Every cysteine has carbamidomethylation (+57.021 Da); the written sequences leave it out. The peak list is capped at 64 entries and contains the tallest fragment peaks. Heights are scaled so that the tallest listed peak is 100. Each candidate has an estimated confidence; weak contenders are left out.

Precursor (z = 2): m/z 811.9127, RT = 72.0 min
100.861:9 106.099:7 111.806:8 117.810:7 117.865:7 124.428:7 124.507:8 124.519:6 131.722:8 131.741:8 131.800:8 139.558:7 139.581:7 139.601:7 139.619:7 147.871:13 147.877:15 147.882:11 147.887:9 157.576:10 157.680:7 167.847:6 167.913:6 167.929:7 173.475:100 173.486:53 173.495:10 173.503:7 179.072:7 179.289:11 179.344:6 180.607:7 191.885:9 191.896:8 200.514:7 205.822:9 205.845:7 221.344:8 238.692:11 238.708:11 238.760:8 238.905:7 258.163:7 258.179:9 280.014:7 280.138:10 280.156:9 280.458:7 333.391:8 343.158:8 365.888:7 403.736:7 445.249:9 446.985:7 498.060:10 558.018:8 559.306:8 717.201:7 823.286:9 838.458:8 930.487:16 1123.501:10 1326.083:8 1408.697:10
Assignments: 559.306 [y4]; 930.487 [y8]; 1408.697 [y12]
Putative peptide: TLSDLYAQATPTWR [low]

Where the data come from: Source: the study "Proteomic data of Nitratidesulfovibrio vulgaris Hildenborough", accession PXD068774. Sample source (organism): Nitratidesulfovibrio vulgaris str. Hildenborough. Recorded for this sample: strain: Hildenborough DSM 644; material: whole cell pellet; treatment: no sulfamethoxazole; dose: 0 µM; medium: hydrogen, acetate, sulfate; time: day 31, late stationary phase; extract: tryptic digest of crude extract. The proteins had been digested by trypsin. Mass spectrometer: Orbitrap Fusion. Fragmentation method: HCD.